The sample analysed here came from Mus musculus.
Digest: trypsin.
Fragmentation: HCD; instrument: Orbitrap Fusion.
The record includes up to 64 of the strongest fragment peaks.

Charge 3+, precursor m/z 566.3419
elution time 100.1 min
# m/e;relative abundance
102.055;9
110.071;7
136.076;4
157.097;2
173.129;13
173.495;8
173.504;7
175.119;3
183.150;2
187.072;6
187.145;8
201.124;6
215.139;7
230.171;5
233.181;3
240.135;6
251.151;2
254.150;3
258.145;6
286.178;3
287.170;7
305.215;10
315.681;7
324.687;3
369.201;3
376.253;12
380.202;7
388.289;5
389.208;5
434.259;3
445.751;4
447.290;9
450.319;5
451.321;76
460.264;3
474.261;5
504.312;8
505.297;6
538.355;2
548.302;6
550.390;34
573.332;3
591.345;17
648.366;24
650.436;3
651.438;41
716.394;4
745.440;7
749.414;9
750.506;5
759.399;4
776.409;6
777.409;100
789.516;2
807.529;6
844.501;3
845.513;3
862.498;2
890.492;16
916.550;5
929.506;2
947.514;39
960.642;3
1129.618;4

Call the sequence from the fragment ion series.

Precursor neutral mass is 1696.004 Da (m/z 566.3419, charge state 3+).

Reading from the C-terminal end, the y series starts at water plus a proton (19.018):
y1 451.321: +432.303 = K(+304.21)
y2 550.390: +99.069 = V
y3 651.438: +101.048 = T
y4 750.506: +99.068 = V
y5 807.529: +57.023 = G
MH+ minus the last y ion: 889.48 = a gap, left open

b ions read from the N-terminal end; the starting point is a proton (1.007):
b1 376.253: +375.246 = A with the terminal +304.21
b2 447.290: +71.037 = A
b3 504.312: +57.022 = G
b4 591.345: +87.033 = S
b5 648.366: +57.021 = G
b6 777.409: +129.043 = E
b7 890.492: +113.083 = L/I
b8 947.514: +57.022 = G

The peptide in the match is [+304.2071]-AAGSGELGVTVK[+304.2071], at 1696.002 Da by calculation. The steps do not tell L from I, so the letters chosen there are not shown by the ladders.

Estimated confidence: 99%
Assigned peaks: 102.055: E immonium; 157.097: internal-GV; 173.129: internal-VT-CO; 187.072: internal-GE; 201.124: internal-VT; 240.135: internal-GVT-H2O; 258.145: internal-GVT; 305.215: cleaved tag; 376.253: b1+; 447.290: b2+; 451.321: y1+; 504.312: b3+; 550.390: y2+; 573.332: b4-H2O+; 591.345: b4+; 648.366: b5+; 651.438: y3+; 749.414: a6+; 750.506: y4+; 759.399: b6-H2O+; 777.409: b6+; 789.516: y5-H2O+; 807.529: y5+; 862.498: a7+; 890.492: b7+; 929.506: b8-H2O+; 947.514: b8+; 1129.618: b10-H2O+